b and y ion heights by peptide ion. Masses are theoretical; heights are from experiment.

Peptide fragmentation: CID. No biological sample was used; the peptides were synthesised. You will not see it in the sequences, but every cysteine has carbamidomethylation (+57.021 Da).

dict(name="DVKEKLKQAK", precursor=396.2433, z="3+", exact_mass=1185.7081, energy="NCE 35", ms2=[(147.113,1.0,"y1"),(215.103,2.0,"b2"),(294.197,3.0,"y5²⁺"),(343.198,1.0,"b3"),(346.208,2.0,"y3"),(357.213,2.0,"b6²⁺"),(358.245,100.0,"y6²⁺"),(421.261,2.0,"b7²⁺"),(422.766,10.0,"y7²⁺"),(472.240,5.0,"b4"),(474.303,5.0,"y4"),(485.290,6.0,"b8²⁺"),(486.814,30.0,"y8²⁺"),(520.809,4.0,"b9²⁺"),(536.348,2.0,"y9²⁺"),(587.388,2.0,"y5"),(844.525,1.0,"y7")])

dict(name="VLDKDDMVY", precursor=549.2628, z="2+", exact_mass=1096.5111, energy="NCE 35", ms2=[(182.081,29.0,"y1"),(213.160,4.0,"b2"),(228.644,1.0,"b4²⁺"),(281.150,5.0,"y2"),(409.192,2.0,"b7²⁺"),(412.190,1.0,"y3"),(458.726,27.0,"b8²⁺"),(686.336,1.0,"b6"),(770.339,1.0,"y6"),(817.376,20.0,"b7"),(885.366,20.0,"y7"),(916.444,100.0,"b8")])

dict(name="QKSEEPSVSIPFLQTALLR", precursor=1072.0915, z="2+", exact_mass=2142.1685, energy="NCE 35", ms2=[(401.287,1.0,"y3"),(472.324,2.1,"y4"),(573.372,4.2,"y5"),(586.364,3.1,"y10²⁺"),(602.278,5.2,"b5"),(629.880,1.0,"y11²⁺"),(701.430,7.3,"y6"),(771.456,2.1,"y14²⁺"),(785.909,2.1,"b14²⁺"),(786.363,2.1,"b7"),(814.515,5.2,"y7"),(885.431,6.2,"b8"),(944.015,1.0,"y17²⁺"),(961.583,3.1,"y8"),(972.463,3.1,"b9"),(1008.062,3.1,"y18²⁺"),(1058.636,100.0,"y9"),(1085.547,6.2,"b10"),(1171.720,15.6,"y10"),(1258.752,53.1,"y11"),(1357.820,6.2,"y12"),(1442.753,1.0,"b13"),(1444.852,4.2,"y13"),(1541.905,88.5,"y14"),(1670.948,8.3,"y15"),(1671.859,7.3,"b15"),(1799.990,2.1,"y16"),(1887.022,8.3,"y17"),(1969.064,2.1,"b18")])

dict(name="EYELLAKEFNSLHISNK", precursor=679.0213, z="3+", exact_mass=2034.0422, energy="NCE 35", ms2=[(261.156,3.0,"y2"),(293.113,4.5,"b2"),(299.669,13.4,"y5²⁺"),(348.188,16.4,"y3"),(356.211,6.0,"y6²⁺"),(399.727,7.5,"y7²⁺"),(422.156,7.5,"b3"),(456.749,7.5,"y8²⁺"),(461.272,20.9,"y4"),(488.753,13.4,"b8²⁺"),(530.283,17.9,"y9²⁺"),(535.240,6.0,"b4"),(562.287,3.0,"b9²⁺"),(594.804,16.4,"y10²⁺"),(598.331,49.2,"y5"),(619.309,3.0,"b10²⁺"),(648.324,11.9,"b5"),(658.852,29.9,"y11²⁺"),(662.825,6.0,"b11²⁺"),(694.370,100.0,"y12²⁺"),(711.415,11.9,"y6"),(719.361,7.5,"b6"),(750.912,100.0,"y13²⁺"),(787.896,9.0,"b13²⁺"),(798.447,22.4,"y7"),(807.454,64.2,"y14²⁺"),(844.438,11.9,"b14²⁺"),(847.456,1.5,"b7"),(871.975,89.6,"y15²⁺"),(887.954,6.0,"b15²⁺"),(912.490,11.9,"y8"),(944.976,28.4,"b16²⁺"),(953.507,7.5,"y16²⁺"),(976.499,6.0,"b8"),(1059.558,4.5,"y9"),(1123.567,3.0,"b9"),(1188.601,6.0,"y10"),(1437.726,1.5,"b12")])

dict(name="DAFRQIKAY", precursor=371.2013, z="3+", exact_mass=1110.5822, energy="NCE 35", ms2=[(182.081,4.0,"y1"),(187.071,18.0,"b2"),(245.624,1.0,"b4²⁺"),(309.653,3.0,"b5²⁺"),(311.682,1.0,"y5²⁺"),(334.140,1.0,"b3"),(381.213,9.0,"y3"),(389.732,10.0,"y6²⁺"),(463.266,100.0,"y7²⁺"),(465.761,3.0,"b8²⁺"),(494.297,5.0,"y4"),(498.785,3.0,"y8²⁺"),(622.356,1.0,"y5")])

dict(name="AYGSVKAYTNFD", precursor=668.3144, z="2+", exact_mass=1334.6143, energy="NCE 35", ms2=[(235.108,6.0,"b2"),(281.113,20.0,"y2"),(292.129,7.0,"b3"),(379.161,5.0,"b4"),(395.156,7.0,"y3"),(471.240,1.0,"b9²⁺"),(478.230,11.0,"b5"),(479.237,8.0,"y8²⁺"),(496.204,21.0,"y4"),(522.753,2.0,"y9²⁺"),(528.261,17.0,"b10²⁺"),(551.264,3.0,"y10²⁺"),(601.796,100.0,"b11²⁺"),(606.325,10.0,"b6"),(632.796,5.0,"y11²⁺"),(659.267,25.0,"y5"),(677.362,9.0,"b7"),(730.304,8.0,"y6"),(840.425,48.0,"b8"),(858.399,24.0,"y7"),(941.473,21.0,"b9"),(957.468,8.0,"y8"),(1044.500,14.0,"y9"),(1055.516,45.0,"b10"),(1101.521,21.0,"y10"),(1202.584,1.0,"b11")])

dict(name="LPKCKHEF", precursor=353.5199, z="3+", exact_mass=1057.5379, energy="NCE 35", ms2=[(314.186,8.0,"b5²⁺"),(424.708,8.0,"y6²⁺"),(447.237,4.0,"b7²⁺"),(473.234,100.0,"y7²⁺")])